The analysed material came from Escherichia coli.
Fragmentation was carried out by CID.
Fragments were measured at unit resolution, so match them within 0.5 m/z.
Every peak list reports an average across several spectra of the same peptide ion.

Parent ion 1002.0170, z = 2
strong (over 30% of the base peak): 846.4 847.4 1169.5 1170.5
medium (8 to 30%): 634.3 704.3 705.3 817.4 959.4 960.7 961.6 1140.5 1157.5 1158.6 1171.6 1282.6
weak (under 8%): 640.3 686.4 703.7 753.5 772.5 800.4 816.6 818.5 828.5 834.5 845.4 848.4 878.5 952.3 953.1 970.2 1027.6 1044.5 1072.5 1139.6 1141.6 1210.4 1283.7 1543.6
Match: QLAFNM(+15.99)LPLLPDSEGSVR (confidence 90%)
Molecular formula: C88H143N23O28S
Monoisotopic mass: 2002.0194 Da
Residues whose order the peaks leave open: Q1-F4, N5-M6, P11-D12, S13-R18
Ions assigned:
y6 634.3
b6-NH3 704.3
b6-NH3 iso1 705.3
y14++ 772.5
b7-NH3 817.4
b7-NH3 iso1 818.5
b7 834.5
y8 846.4
y8 iso1 847.4
y9 959.4
b9-NH3 1027.6
b9 1044.5
y10 1072.5
b10-H2O 1139.6
b10-NH3 1140.5
b10-NH3 iso1 1141.6
b10 1157.5
b10 iso1 1158.6
y11 1169.5
y11 iso1 1170.5
y12 1282.6
y12 iso1 1283.7
y14 1543.6